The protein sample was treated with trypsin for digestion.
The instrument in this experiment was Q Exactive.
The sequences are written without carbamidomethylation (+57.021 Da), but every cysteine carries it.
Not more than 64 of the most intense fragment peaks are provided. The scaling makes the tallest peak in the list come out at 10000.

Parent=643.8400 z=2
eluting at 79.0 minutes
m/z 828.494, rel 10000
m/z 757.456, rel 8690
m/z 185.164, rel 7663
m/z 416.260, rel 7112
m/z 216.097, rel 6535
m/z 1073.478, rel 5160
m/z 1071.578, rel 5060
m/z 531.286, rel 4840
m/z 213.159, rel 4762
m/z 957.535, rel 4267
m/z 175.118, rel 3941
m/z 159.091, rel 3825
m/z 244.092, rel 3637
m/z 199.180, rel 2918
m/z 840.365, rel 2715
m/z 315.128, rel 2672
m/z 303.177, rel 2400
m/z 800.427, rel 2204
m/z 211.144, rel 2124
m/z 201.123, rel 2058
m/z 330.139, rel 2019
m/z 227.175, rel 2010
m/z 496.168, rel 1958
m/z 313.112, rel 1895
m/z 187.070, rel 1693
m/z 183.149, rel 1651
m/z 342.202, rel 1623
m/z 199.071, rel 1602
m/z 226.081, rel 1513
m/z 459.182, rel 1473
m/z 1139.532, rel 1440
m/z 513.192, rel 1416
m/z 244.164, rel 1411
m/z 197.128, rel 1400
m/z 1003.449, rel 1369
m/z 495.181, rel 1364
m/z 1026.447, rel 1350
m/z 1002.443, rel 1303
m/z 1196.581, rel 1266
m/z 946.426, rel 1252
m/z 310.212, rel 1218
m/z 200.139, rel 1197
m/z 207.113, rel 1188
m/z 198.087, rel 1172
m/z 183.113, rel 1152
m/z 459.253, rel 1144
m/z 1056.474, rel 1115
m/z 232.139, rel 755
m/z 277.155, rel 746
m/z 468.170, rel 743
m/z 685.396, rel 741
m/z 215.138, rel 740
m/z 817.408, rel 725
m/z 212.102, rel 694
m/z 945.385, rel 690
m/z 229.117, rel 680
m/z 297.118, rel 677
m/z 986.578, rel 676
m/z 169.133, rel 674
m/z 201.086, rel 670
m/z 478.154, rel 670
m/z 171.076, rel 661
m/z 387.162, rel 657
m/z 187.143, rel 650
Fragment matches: 175.118 is y1, 232.139 is y2, 303.177 is y3, 416.260 is y4, 531.286 is y5, 757.456 is y7, 828.494 is y8, 957.535 is y9, 1071.578 is y10, 216.097 is b2, 330.139 is b3, 459.182 is b4, 198.087 is b2-H2O, 199.071 is b2-NH3, 313.112 is b3-NH3, 513.192 is b5-NH3, 199.180 is int(II-CO), 201.086 is int(EA), 201.123 is int(ID-CO), 226.081 is int(NE-H2O), 227.175 is int(II), 229.117 is int(ID), 244.092 is int(NE), 297.118 is int(NEA-H2O), 315.128 is int(NEA), 342.202 is int(IID)
First choice: TNNEAIIDIAGR
Certainty: 0.99
Molecular formula: C53H91N17O20
Bonds covered: 9 of 11
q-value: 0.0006
Neutral mass: 1285.665 Da
Order taken from the database: T1-N2